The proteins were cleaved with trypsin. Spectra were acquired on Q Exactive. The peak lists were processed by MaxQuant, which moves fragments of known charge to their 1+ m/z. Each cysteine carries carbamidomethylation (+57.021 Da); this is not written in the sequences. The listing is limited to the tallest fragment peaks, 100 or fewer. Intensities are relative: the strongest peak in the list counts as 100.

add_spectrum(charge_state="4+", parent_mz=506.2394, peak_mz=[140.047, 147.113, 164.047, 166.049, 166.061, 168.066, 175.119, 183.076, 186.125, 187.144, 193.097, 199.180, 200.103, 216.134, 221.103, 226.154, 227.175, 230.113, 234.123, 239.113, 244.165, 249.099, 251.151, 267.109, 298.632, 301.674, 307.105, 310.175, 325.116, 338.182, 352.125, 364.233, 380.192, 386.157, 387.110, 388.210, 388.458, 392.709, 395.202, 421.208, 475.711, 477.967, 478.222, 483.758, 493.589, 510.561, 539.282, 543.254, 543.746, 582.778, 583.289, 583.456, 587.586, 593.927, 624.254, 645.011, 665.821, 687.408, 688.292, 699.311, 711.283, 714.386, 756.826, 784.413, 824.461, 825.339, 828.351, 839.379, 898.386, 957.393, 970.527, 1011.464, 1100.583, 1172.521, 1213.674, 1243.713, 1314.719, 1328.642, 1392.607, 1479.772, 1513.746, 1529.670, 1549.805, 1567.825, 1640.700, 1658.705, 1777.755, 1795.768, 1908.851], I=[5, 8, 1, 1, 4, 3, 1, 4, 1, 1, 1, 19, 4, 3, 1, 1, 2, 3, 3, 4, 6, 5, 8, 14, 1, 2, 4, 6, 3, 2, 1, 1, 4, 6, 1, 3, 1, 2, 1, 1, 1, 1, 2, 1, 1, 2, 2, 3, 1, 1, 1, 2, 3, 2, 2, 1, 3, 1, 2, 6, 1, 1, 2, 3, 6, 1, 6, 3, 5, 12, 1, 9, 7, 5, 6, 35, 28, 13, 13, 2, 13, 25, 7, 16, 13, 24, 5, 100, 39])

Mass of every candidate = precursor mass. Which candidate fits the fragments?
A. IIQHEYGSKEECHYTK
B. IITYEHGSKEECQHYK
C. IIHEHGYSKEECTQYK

Option C. A count of matched b and y ions gives 8 for A, 6 for B and 17 for C.

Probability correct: 99%
Fragment annotation:
mz,ion
147.113,y1
199.180,a2
216.134,SK internal
227.175,b2
230.113,TQ internal
239.113,HE-CO internal
249.099,HE-H2O internal
251.151,IH internal
267.109,HE internal
310.175,y2
364.233,b3
380.192,IHE internal
421.208,y3-NH3
477.967,y15⁴⁺
478.222,y15⁴⁺ M+1
510.561,y12³⁺
539.282,y4
543.254,y8²⁺
688.292,y11-NH3²⁺
699.311,y5
756.826,y12-NH3²⁺
828.351,y6
898.386,y14²⁺
957.393,y7
1011.464,precursor²⁺
1172.521,y9
1392.607,y11
1529.670,y12
1640.700,y13-H2O
1658.705,y13
1777.755,y14-H2O
1795.768,y14
1908.851,y15